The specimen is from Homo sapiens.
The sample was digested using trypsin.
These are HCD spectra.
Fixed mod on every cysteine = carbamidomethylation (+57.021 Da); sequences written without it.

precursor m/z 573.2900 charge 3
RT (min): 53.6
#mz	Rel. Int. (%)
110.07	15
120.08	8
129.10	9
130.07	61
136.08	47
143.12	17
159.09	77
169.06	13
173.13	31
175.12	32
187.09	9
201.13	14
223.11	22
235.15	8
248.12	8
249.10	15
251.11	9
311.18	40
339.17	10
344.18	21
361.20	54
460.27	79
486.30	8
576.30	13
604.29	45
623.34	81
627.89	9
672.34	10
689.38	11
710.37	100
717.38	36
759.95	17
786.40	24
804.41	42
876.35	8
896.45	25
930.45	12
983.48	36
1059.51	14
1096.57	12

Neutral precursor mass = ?
1716.848 Da, calculated as (m/z − 1.00728) × 3.

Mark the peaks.
710.37 y5+ | 623.34 y4+ | 460.27 y3+ | 159.09 W immonium | 361.20 y2+ | 136.08 Y immonium | 604.29 b6-H2O+ | 804.41 b8-H2O+ | 983.48 y7+ | 717.38 b7-H2O+ | 175.12 y1+ | 173.13 int. IS-CO | 896.45 y6+ | 786.40 y13-NH3++ | 223.11 int. SY-CO | 344.18 y2-NH3+ | 110.07 H immonium | 201.13 int. IS | 169.06 b2-H2O+ | 1096.57 y8+ | 339.17 b4-H2O+ | 672.34 y10-H2O++ | 251.11 int. SY

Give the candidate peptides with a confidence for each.
EGGIQHISWSYVWR (prob. 99%)

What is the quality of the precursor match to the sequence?
The mass error is +6.4 ppm, as the calculated m/z is 573.2864.